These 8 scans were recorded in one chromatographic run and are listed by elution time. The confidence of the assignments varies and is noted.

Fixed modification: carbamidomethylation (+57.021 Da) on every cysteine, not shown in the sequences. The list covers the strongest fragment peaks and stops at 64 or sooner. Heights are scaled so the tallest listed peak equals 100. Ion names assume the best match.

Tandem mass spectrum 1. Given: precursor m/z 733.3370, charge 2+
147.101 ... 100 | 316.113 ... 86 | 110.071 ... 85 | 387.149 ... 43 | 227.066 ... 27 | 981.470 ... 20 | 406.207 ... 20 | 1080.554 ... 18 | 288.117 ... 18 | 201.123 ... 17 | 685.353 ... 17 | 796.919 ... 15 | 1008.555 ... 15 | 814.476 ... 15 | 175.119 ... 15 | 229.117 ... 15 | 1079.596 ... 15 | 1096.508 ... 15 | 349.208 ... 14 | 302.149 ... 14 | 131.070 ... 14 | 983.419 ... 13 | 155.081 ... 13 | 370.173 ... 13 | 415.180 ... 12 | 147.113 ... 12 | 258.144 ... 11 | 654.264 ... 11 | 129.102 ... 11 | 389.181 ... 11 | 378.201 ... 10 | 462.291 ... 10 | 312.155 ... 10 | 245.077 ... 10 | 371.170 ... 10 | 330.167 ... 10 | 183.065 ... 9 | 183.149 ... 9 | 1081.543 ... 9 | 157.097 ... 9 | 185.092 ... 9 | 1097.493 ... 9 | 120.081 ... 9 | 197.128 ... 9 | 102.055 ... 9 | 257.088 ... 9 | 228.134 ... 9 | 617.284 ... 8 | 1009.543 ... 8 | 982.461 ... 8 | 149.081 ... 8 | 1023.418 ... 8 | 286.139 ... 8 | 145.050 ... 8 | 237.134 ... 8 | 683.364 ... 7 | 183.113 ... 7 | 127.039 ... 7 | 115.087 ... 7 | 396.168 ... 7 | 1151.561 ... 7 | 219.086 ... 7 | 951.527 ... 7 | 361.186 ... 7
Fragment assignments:
m/z 370.17: y3+
m/z 1023.42: y8+
m/z 201.12: b2+
m/z 330.17: b3+
m/z 983.42: b8+
m/z 1096.51: b9+
m/z 617.28: b10++
m/z 183.11: b2-H2O+
m/z 312.16: b3-H2O+
m/z 102.06: immonium E
m/z 110.07: immonium H
Call: LSELHCDQLHVD
Estimated probability: 0.65

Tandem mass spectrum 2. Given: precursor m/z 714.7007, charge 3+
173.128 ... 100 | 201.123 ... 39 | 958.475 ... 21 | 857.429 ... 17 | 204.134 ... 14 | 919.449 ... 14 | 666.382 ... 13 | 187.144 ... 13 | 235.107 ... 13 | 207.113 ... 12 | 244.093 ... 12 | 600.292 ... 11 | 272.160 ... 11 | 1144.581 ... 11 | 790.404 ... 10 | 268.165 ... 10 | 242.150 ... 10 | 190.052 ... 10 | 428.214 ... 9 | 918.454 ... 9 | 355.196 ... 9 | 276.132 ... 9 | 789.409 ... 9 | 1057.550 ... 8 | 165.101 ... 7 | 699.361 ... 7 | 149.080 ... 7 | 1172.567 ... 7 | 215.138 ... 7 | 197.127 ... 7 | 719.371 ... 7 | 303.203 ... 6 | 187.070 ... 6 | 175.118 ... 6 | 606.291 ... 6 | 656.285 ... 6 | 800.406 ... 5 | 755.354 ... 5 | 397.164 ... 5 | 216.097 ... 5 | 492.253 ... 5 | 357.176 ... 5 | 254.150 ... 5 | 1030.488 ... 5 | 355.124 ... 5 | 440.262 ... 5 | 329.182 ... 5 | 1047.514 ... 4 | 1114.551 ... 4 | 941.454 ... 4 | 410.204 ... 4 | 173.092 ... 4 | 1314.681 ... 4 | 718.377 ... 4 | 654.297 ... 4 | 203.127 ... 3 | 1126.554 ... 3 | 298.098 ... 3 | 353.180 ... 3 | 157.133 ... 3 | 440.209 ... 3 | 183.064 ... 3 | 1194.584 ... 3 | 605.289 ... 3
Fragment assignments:
m/z 204.13: y2+
m/z 303.20: y3+
m/z 440.26: y4+
m/z 600.29: y5+
m/z 699.36: y6+
m/z 958.48: y9+
m/z 1057.55: y10+
m/z 1172.57: y11+
m/z 201.12: b2+
m/z 272.16: b3+
m/z 800.41: b8+
m/z 857.43: b9+
m/z 941.45: y9-NH3+
m/z 254.15: b3-H2O+
m/z 355.20: b4-H2O+
m/z 173.13: a2+
m/z 173.09: int(AT)
m/z 187.07: int(GE)
m/z 187.14: int(TL-CO)
m/z 197.13: int(TL-H2O)
m/z 215.14: int(TL)
m/z 242.15: int(LQ)
m/z 244.09: int(GEG)
m/z 298.10: int(CH)
m/z 357.18: int(GEGL)
m/z 397.16: int(VCH)
m/z 428.21: int(LQGE)
Call: TVATLQGEGLS(fo)VTGTVCHVGK
Estimated probability: 0.20
Lower-ranked matches: TVAT(fo)LQGEGLSVTGTVCHVGK (0.20)

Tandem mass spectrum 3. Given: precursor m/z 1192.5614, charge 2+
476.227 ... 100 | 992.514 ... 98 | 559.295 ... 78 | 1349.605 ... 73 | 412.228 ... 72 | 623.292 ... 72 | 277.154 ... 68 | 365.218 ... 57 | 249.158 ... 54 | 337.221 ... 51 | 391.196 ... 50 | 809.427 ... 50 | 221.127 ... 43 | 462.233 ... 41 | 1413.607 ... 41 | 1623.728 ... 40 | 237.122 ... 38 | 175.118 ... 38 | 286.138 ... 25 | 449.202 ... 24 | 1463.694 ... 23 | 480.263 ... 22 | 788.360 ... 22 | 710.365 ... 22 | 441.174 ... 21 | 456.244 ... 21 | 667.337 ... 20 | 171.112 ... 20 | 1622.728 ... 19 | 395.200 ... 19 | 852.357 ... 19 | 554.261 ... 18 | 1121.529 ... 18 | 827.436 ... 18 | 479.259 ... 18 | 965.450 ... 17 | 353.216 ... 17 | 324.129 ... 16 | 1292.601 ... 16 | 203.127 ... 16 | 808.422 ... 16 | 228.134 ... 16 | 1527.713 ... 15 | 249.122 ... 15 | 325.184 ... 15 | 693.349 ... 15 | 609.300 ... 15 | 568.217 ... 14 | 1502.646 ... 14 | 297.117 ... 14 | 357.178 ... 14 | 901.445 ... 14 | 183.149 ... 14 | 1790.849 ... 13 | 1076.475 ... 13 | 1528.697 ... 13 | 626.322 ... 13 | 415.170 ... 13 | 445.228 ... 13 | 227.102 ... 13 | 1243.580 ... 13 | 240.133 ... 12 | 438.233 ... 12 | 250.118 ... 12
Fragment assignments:
m/z 175.12: y1+
m/z 476.23: y4+
m/z 623.29: y5+
m/z 852.36: y7+
m/z 965.45: y8+
m/z 1413.61: y13+
m/z 171.11: b2+
m/z 456.24: b5+
m/z 412.23: y4-CH4SO+
m/z 559.30: y5-CH4SO+
m/z 788.36: y7-CH4SO+
m/z 901.45: y8-CH4SO+
m/z 1121.53: y10-CH4SO+
m/z 1292.60: y12-CH4SO+
m/z 1622.73: y15-CH4SO+
m/z 438.23: b5-H2O+
m/z 1623.73: y15-CH4SO+ iso1
Call: VALDGIQCLGGNGYINDFPM(ox)GR selected as M+1
Estimated probability: 0.80
Lower-ranked matches: VALDGIQCLGGNGYINDFP(ox)MGR selected as M+1 (0.10)

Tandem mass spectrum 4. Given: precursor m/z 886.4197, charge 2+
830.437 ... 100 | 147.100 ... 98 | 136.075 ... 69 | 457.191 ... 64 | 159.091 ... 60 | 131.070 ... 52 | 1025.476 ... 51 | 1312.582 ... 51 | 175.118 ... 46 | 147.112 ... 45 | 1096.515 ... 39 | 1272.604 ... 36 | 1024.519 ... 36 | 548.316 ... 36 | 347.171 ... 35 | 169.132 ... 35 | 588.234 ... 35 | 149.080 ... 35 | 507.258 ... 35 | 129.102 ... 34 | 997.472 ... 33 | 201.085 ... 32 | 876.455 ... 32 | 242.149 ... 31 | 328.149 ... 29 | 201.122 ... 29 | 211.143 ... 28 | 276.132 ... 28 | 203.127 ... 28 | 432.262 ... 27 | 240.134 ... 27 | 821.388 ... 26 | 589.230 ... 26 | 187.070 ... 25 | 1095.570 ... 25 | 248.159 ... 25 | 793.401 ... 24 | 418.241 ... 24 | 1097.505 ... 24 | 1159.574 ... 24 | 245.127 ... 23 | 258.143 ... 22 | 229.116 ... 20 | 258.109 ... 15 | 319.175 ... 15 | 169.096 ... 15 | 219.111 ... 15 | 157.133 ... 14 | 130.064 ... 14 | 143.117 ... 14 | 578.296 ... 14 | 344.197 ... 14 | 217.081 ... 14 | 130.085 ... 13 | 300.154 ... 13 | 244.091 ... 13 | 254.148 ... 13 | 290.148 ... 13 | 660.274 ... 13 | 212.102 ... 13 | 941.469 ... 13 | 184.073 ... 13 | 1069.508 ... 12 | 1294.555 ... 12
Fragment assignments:
m/z 147.11: y1+
m/z 248.16: y2+
m/z 507.26: y4+
m/z 578.30: y5+
m/z 821.39: y7+
m/z 1025.48: y9+
m/z 1096.52: y10+
m/z 1312.58: y12+
m/z 290.15: b3+
m/z 347.17: b4+
m/z 129.10: y1-H2O+
m/z 130.09: y1-NH3+
m/z 1294.56: y12-H2O+
m/z 319.18: a4+
Call: AAFGLSEAGFNT(fo)ACVTK
Estimated probability: 0.85
Modified residues: formylation on T12 | Calculated monoisotopic mass: 1770.8247 Da | Intensity explained: 22% | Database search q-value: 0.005

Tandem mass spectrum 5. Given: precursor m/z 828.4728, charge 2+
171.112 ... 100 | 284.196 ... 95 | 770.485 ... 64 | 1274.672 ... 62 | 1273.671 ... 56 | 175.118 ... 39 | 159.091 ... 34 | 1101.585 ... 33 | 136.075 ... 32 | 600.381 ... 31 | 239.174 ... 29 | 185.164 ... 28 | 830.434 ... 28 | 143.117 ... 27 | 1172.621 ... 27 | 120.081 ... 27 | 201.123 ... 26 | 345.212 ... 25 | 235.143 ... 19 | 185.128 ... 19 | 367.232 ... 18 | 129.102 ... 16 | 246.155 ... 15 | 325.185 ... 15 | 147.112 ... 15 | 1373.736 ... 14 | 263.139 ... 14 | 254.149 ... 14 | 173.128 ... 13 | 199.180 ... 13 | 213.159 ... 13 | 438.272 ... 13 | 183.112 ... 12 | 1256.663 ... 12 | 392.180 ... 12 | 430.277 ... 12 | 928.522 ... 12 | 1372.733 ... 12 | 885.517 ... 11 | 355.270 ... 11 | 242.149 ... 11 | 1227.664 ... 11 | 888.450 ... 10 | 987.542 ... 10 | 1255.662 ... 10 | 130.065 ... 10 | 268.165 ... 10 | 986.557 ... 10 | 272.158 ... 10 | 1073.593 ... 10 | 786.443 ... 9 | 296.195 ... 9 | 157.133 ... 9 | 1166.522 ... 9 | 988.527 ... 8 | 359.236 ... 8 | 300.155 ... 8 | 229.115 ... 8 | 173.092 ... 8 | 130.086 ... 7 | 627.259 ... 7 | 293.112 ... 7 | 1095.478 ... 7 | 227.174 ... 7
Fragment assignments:
m/z 175.12: y1+
m/z 246.16: y2+
m/z 359.24: y3+
m/z 430.28: y4+
m/z 600.38: y6+
m/z 770.49: y8+
m/z 885.52: y9+
m/z 986.56: y10+
m/z 1101.59: y11+
m/z 1172.62: y12+
m/z 1273.67: y13+
m/z 1372.73: y14+
m/z 171.11: b2+
m/z 284.20: b3+
m/z 1255.66: y13-H2O+
m/z 143.12: a2+
m/z 157.13: int(AL-CO)
m/z 173.09: int(TA)
m/z 173.13: int(VT-CO)
m/z 183.11: int(VT-H2O)
m/z 185.13: int(AL)
m/z 185.16: int(LV-CO)
m/z 201.12: int(VT)
m/z 213.16: int(LV)
m/z 242.15: int(GLA)
m/z 254.15: int(VTA-H2O)
m/z 272.16: int(VTA)
m/z 1256.66: y13-H2O+ iso1
m/z 1274.67: y13+ iso1
m/z 1373.74: y14+ iso1
Call: VALVTAS(fo)TDGIGLAIAR
Estimated probability: 0.90
Modified residues: formylation on S7 | Calculated monoisotopic mass: 1654.9254 Da | Intensity explained: 63% | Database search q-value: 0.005

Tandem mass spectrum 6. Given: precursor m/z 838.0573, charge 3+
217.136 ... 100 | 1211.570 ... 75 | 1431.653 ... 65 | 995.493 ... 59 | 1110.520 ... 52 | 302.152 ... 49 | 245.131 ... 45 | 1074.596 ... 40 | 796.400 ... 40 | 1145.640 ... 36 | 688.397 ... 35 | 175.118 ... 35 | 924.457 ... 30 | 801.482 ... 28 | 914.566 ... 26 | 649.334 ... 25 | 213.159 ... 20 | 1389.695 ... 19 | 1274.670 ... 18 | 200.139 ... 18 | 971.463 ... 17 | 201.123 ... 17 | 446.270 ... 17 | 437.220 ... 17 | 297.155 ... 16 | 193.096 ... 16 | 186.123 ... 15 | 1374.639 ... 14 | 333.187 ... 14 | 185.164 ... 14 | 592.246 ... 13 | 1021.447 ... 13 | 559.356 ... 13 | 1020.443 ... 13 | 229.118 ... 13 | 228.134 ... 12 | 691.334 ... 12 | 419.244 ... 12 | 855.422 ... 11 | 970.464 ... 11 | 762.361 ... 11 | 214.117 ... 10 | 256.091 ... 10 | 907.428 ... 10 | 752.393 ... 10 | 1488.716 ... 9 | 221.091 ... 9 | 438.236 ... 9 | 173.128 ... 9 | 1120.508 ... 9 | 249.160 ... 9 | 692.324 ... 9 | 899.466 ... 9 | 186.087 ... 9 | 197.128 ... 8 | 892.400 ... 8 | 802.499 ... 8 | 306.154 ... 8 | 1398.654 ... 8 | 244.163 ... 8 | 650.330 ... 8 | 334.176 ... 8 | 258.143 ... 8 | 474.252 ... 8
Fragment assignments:
m/z 175.12: y1+
m/z 592.25: y4+
m/z 762.36: y6+
m/z 1020.44: y8+
m/z 855.42: b8-CH4SO+
m/z 1021.45: y8+ iso1
Call: KM(ox)EADLSQLQTEVEEAVQECR selected as M+3
Estimated probability: 0.25
Lower-ranked matches: EASGGQM(ox)RSTCWRWWTSRPR selected as M+1 (0.05)

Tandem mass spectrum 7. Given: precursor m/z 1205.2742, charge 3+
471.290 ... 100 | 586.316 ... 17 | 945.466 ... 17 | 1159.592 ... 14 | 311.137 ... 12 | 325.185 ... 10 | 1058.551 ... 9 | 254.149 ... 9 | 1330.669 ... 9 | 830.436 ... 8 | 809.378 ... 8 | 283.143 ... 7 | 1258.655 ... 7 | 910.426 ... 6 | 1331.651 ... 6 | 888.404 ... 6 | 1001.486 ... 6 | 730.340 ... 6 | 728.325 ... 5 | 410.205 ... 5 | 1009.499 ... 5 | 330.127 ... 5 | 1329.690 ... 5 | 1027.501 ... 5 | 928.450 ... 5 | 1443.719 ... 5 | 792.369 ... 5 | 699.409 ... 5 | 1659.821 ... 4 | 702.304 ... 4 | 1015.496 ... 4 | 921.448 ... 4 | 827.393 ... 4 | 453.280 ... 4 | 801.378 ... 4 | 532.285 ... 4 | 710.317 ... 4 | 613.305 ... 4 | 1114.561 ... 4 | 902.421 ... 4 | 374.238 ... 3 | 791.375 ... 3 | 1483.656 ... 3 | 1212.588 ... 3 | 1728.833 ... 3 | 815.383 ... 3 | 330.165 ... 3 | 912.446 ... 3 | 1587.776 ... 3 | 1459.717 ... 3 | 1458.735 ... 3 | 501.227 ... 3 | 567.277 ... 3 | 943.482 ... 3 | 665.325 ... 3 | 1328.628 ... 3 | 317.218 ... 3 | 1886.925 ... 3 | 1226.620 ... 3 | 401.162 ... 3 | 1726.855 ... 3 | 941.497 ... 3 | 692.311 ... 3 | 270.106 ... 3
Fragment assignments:
m/z 317.22: y3+
m/z 374.24: y4+
m/z 471.29: y5+
m/z 586.32: y6+
m/z 699.41: y7+
m/z 830.44: y8+
m/z 945.47: y9+
m/z 1058.55: y10+
m/z 1159.59: y11+
m/z 1258.66: y12+
m/z 1329.69: y13+
m/z 1458.74: y14+
m/z 1587.78: y15+
m/z 311.14: b2+
m/z 410.21: b3+
m/z 728.33: b7+
m/z 827.39: b8+
m/z 928.45: b9+
m/z 1027.50: b10+
m/z 1212.59: b12+
m/z 1728.83: b17+
m/z 710.32: b7-H2O+
m/z 809.38: b8-H2O+
m/z 910.43: b9-H2O+
m/z 1009.50: b10-H2O+
m/z 1483.66: b15-H2O+
m/z 283.14: a2+
m/z 254.15: int(PGV)
m/z 270.11: int(DPG)
m/z 325.19: int(PGVA)
m/z 330.13: int(AEE)
m/z 330.17: int(TLD)
m/z 401.16: int(AEEA)
Call: YFVSSGSVTVNADSSVQLLAEEAVTLDMLDPGVAK selected as M+1
Estimated probability: 0.99
Modified residues: none | Calculated monoisotopic mass: 3611.7917 Da | Intensity explained: 71% | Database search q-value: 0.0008

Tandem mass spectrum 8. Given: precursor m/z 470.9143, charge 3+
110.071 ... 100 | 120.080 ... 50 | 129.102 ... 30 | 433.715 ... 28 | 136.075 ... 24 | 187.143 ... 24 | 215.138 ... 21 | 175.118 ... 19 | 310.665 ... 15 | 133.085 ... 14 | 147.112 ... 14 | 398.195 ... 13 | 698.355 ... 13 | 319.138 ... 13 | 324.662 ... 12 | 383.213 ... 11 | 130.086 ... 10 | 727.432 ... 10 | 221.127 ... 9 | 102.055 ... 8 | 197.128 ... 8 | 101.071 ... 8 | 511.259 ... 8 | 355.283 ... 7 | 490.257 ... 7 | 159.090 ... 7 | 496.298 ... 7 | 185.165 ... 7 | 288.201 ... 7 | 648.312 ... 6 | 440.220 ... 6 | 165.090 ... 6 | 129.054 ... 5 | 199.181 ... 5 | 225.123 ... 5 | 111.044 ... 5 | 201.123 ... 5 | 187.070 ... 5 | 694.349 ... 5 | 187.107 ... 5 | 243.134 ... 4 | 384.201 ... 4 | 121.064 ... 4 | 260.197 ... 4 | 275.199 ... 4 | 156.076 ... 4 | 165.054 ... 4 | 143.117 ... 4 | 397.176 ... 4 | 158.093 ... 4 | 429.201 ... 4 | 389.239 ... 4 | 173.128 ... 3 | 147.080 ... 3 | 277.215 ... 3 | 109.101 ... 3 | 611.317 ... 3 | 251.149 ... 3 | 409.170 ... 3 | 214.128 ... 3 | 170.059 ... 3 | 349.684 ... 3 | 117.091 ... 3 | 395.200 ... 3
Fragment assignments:
m/z 319.14: y2+
m/z 214.13: b2+
m/z 440.22: b4+
m/z 511.26: b5+
m/z 648.31: b6+
m/z 324.66: b6++
m/z 398.20: b7++
m/z 433.72: b8++
m/z 490.26: b9++
m/z 251.15: int(IH)
m/z 102.06: immonium E
m/z 110.07: immonium H
m/z 120.08: immonium F
m/z 136.08: immonium Y
Call: GRPEAHFALIHY
Estimated probability: 0.99
Modified residues: none | Calculated monoisotopic mass: 1409.7204 Da | Intensity explained: 44% | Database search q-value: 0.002

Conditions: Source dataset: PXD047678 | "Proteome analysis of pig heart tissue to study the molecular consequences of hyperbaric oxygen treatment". Sample species: Sus scrofa domesticus. The study asks whether oxygen availability controls OXPHOS enzyme assembly and activity in subsarcolemmal and interfibrillar cardiac mitochondria. Piglets were ventilated under normobaric (control) or hyperbaric hyperoxic (HBO) conditions for 240 min. This dataset is a full tissue proteome of heart tissue, split into a Triton-insoluble myofilament pellet and a soluble supernatant, used to check for general tissue remodeling. Experimental condition: material: heart tissue (left ventricle); treatment: control (normobaric ventilation); extract: Triton X-100 insoluble pellet (myofilaments). Digestion was done with trypsin. Fragment spectra were generated by HCD and measured on Q Exactive.